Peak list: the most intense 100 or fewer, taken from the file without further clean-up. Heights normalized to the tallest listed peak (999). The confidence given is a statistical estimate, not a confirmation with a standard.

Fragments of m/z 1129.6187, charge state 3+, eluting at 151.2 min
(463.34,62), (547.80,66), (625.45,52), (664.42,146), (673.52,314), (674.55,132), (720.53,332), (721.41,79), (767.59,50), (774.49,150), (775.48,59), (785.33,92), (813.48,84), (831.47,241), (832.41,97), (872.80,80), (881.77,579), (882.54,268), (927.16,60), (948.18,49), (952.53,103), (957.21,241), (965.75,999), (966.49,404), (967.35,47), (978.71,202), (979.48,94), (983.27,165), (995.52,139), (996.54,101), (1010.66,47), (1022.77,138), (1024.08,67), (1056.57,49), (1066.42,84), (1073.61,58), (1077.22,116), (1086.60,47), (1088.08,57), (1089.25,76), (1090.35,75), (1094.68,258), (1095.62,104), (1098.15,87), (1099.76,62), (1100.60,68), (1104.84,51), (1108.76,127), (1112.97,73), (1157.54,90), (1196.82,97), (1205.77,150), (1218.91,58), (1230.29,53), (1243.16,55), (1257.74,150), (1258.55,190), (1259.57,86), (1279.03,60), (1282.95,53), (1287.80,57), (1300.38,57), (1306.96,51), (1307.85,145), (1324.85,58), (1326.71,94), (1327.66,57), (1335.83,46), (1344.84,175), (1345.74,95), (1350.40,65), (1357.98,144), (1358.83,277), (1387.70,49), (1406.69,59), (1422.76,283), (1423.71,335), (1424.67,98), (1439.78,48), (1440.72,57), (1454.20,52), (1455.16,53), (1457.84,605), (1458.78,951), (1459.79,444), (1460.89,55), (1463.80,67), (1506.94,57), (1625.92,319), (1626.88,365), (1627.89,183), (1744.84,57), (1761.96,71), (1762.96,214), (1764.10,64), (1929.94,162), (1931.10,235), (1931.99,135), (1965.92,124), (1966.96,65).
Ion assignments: 463.34: y2, 673.52: y4, 774.49: y5, 831.47: y6, 978.71: y7, 1422.76: y11, 1761.96: y14, 881.77: y14(2+), 1929.94: y16, 965.75: y16(2+), 1458.78: y25(2+), 785.33: b5, 995.52: b7, 1094.68: b8, 1257.74: b9, 1344.84: b10, 1457.84: b11, 1625.92: b13, 983.27: b16(2+), 1357.98: b23(2+), 1108.76: y8-17, 1056.57: y18-18(2+), 1326.71: b10-18, 1439.78: b11-18, 813.48: b13(2+) or y6-18, 1196.82: y9 or y20(2+), 674.55: y4 M+1, 775.48: y5 M+1, 832.41: y6 M+1, 996.54: b7 M+1, 1095.62: b8 M+1, 1327.66: b10-18 M+1, 1345.74: b10 M+1, 1626.88: b13 M+1, 1931.10: y16 M+1
Putative IDs:
- (tmt)-IEEPSPIVYSLPAPELPEAFFGTPISK(tmt)	0.99
Mods: a TMT 6/10/11-plex tag on the N-terminus and a TMT 6/10/11-plex tag on K27
Molecular formula: C155[13C]8H250N30[15N]2O45
Share of listed intensity explained: 53%
Source protein: Protein ELYS (AHCTF1, Q8WYP5)
Position in protein: 1083-1109
Stretches of unproven order: I1-E2, E3-S5, P6-I7, P12-A13, P14-L16, P17-F20, P24-I25, S26-K27

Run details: Taxonomy: Homo sapiens. Enzyme used for proteolysis: trypsin. Recorded with CID fragmentation (instrument: Orbitrap Fusion Lumos). MS2 resolution: low (0.5 m/z tolerance).